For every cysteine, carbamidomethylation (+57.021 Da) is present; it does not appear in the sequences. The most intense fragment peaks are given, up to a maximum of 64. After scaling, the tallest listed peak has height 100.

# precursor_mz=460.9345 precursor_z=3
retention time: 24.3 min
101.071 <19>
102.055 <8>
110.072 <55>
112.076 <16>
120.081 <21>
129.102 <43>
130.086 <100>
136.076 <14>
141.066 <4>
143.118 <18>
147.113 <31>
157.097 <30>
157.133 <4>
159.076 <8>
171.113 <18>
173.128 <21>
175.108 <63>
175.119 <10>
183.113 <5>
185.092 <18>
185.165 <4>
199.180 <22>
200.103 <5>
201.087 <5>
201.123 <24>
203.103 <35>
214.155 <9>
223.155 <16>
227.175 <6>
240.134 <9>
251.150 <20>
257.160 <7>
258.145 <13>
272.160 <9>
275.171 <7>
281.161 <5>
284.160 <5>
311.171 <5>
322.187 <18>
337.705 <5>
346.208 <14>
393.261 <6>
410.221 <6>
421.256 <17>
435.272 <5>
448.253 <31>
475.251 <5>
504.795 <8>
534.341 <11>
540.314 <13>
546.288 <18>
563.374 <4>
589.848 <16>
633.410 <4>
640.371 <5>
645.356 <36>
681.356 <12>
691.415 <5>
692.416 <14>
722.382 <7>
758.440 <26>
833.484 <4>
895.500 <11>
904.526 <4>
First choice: TTVALHVIAEAQK, 98%
Modified residues: none
Chemical formula: C61H105N17O19
Theoretical neutral mass: 1379.7773 Da
Bond coverage: 11 of 12
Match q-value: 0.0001
Protein match: Protein RecA (recA, L7VRB1)
Residues: 73-85
Peak annotations:
147.113,y1 +K
275.171,y2 +Q
346.208,y3 +A
475.251,y4 +E
546.288,y5 +A
758.440,y7 +VI
895.500,y8 +H
448.253,y8^2
504.795,y9^2 +L
540.314,y10^2 +A
589.848,y11^2 +V
640.371,y12^2 +T
203.103,b2 +TT
129.102,y1-18
130.086,y1-17
257.160,y2-18
258.145,y2-17
185.092,b2-18
284.160,b3-18
175.108,a2
143.118,internal-VA-28
171.113,internal-VA
173.128,internal-TV-28
183.113,internal-TV-18
200.103,internal-AQ
201.087,internal-AE
201.123,internal-TV
223.155,internal-LH-28
251.150,internal-LH
272.160,internal-TVA
322.187,internal-ALH
421.256,internal-VALH
101.071,immonium Q
102.055,immonium E
110.072,immonium H

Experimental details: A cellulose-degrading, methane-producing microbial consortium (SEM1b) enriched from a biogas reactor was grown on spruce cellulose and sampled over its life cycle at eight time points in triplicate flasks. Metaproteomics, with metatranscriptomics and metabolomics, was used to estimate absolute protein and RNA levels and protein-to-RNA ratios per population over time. Conditions of this sample: organism: SEM1b microbial consortium (Ruminiclostridium thermocellum, Coprothermobacter proteolyticus, Methanothermobacter thermautotrophicus and others); material: cells from culture; medium: spruce cellulose medium; time: 23 h. The peptides come from proteins digested with trypsin. The fragmentation method was HCD, and the measurements were made on Q Exactive.